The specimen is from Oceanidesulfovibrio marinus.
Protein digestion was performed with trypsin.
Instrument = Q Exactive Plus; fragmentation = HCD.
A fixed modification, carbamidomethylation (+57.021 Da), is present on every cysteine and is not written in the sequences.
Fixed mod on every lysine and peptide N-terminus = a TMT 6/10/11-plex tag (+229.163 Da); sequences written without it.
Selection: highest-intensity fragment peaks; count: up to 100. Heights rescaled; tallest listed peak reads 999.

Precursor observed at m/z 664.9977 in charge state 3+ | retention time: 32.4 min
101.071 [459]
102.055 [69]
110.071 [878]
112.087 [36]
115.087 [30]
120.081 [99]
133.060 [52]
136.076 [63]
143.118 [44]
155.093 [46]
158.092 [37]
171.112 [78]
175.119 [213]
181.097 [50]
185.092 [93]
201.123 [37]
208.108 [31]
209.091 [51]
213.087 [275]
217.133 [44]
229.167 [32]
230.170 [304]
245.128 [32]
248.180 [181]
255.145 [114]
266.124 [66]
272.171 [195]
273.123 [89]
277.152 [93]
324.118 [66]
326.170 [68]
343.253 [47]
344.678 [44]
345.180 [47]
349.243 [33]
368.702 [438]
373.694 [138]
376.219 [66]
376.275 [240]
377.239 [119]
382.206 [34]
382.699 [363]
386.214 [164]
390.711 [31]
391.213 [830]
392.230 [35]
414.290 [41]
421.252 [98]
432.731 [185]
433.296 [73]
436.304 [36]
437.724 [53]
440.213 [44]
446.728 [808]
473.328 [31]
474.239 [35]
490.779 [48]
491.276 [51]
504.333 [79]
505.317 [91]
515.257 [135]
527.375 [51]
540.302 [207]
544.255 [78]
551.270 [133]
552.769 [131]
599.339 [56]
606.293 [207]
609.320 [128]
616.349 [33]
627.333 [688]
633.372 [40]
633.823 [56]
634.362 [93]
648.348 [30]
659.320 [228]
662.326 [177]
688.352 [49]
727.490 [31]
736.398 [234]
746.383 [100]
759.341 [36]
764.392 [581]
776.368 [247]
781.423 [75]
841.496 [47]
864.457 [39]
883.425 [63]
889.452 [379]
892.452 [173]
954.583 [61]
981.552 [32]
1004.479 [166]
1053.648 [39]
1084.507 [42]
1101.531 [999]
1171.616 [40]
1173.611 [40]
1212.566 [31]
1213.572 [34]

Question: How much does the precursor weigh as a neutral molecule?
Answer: It is 1991.971 Da, since (m/z − 1.00728) × 3 gives that value.

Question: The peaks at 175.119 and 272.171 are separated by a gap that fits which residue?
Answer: Here the gap is 97.052, a match for proline (P) with its residue mass of 97.053.

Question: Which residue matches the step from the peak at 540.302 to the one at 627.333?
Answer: The spacing of 87.031 matches serine (S), whose residue mass is 87.032.

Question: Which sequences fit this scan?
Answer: FYSHQPDLNFENPR (very high, 99%)

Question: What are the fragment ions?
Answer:
101.071 immonium Q
102.055 immonium E
110.071 immonium H
112.087 immonium R-NH3
120.081 immonium F
136.076 immonium Y
158.092 y1-NH3
175.119 y1
185.092 int(PD-CO)
213.087 int(PD)
230.170 cleaved tag
255.145 y2-NH3
266.124 int(HQ)
272.171 y2
326.170 int(PDL)
349.243 a1
373.694 b4-H2O^2
377.239 b1
382.699 b4^2
386.214 y3
437.724 b5-H2O^2
440.213 int(PDLN)
446.728 b5^2
515.257 y4
540.302 b2
544.255 b7-NH3^2
551.270 y9^2
552.769 b7^2
599.339 a3
606.293 y10-H2O^2
627.333 b3
659.320 prec-NH3^3
662.326 y5
736.398 a4
746.383 b4-H2O
759.341 y6-NH3
764.392 b4
776.368 y6
864.457 a5
889.452 y7
892.452 b5
1004.479 y8
1084.507 y9-NH3
1101.531 y9
1212.566 y10-NH3
1213.572 y10-NH3 M+1

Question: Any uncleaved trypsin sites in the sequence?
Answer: None.

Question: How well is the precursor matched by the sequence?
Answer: The deviation from the calculated m/z of 664.9970 is +1.0 ppm.

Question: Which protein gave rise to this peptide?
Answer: Maltokinase (treS, A0A6P1ZFK0), residues 178 to 191.

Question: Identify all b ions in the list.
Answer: b1, b2, b3, b4, b5 and b7.